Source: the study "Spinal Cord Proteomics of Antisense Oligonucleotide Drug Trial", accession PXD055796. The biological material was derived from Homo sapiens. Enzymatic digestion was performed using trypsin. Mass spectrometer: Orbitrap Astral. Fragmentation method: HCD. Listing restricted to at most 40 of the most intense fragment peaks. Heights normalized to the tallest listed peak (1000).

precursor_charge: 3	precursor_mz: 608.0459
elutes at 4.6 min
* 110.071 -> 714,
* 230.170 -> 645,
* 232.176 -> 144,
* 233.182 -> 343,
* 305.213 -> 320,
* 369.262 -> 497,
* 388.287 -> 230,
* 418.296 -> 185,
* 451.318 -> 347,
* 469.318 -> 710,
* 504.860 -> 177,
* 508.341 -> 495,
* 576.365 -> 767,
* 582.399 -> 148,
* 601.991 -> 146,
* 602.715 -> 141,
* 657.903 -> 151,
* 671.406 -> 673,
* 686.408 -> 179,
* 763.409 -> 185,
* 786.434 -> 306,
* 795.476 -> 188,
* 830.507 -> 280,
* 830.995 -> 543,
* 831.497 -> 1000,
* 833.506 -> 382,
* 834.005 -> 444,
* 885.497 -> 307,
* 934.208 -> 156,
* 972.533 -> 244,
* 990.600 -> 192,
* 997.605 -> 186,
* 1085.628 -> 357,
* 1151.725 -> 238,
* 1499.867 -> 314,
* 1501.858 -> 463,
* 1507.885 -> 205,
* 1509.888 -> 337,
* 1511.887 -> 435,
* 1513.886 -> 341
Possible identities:
1. (+304.21)-K(+304.21)LSDVYGK(+304.21) - 55%
2. (+304.21)-K(+304.21)LSDYVGK(+304.21) - 20%
The peaks leave doubt about the order of one residue pair.
Marked peaks (top candidate):
mz,ion
305.213,intact tag
369.262,b1 2+
451.318,y1
469.318,b3 2+
508.341,y2
576.365,b5 2+
657.903,b6 2+
671.406,y3
686.408,b7 2+
885.497,y5
972.533,y6
1085.628,y7
1151.725,b5